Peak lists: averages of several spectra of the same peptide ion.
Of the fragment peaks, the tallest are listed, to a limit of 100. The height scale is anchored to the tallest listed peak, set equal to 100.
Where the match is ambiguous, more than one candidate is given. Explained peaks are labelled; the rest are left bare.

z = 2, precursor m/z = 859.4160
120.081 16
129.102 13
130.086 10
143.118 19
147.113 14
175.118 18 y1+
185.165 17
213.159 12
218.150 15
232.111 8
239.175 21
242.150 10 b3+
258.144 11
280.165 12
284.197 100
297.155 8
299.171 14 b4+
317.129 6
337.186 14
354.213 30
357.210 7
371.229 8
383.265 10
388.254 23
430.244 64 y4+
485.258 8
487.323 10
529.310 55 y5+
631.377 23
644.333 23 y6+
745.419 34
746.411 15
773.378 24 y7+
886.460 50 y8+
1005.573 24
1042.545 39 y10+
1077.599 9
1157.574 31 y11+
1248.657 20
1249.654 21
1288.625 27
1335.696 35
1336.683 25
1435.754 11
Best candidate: AGLGMMDGVLEN(deam)VPSAR (confidence 0.99)
Elemental formula: C71H120N20O25S2; Bond coverage: 10 of 16

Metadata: The sample under study is from Escherichia coli. Fragmentation: HCD.